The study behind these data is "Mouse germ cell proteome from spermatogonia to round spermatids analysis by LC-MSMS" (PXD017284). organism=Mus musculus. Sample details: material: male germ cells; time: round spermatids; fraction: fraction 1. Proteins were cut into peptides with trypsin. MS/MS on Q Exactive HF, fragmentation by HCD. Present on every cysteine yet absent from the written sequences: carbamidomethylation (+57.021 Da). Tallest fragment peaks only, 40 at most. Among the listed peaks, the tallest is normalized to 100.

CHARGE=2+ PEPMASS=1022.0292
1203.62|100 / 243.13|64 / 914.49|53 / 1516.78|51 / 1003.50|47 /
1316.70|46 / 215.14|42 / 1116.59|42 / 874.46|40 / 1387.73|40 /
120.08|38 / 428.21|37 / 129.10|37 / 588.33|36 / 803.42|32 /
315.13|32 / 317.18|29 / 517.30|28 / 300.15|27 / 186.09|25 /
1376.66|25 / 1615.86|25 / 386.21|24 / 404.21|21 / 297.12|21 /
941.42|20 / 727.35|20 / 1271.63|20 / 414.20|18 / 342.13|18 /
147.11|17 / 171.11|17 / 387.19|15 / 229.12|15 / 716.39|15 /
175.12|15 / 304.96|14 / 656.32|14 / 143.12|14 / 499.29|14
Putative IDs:
* LEGQVEALSLEASQALQEK - 99%
Mass error: -4.6 ppm; Explained intensity: 78%; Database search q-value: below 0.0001; Protein: Golgin subfamily A member 3 (Golga3, P55937)
Peak annotations:
| m/z | ion |
|---|---|
| 129.10 | y1-H2O+ |
| 147.11 | y1+ |
| 186.09 | internal-GQ |
| 215.14 | a2+ |
| 229.12 | internal-VE |
| 243.13 | b2+ |
| 297.12 | internal-EGQ-H2O |
| 300.15 | b3+ |
| 315.13 | internal-EGQ |
| 386.21 | y3-H2O+ |
| 387.19 | y3-NH3+ |
| 404.21 | y3+ |
| 414.20 | internal-EGQV |
| 428.21 | b4+ |
| 499.29 | y4-H2O+ |
| 517.30 | y4+ |
| 588.33 | y5+ |
| 656.32 | b6+ |
| 716.39 | y6+ |
| 727.35 | b7+ |
| 803.42 | y7+ |
| 874.46 | y8+ |
| 1003.50 | y9+ |
| 1116.59 | y10+ |
| 1203.62 | y11+ |
| 1316.70 | y12+ |
| 1387.73 | y13+ |
| 1516.78 | y14+ |
| 1615.86 | y15+ |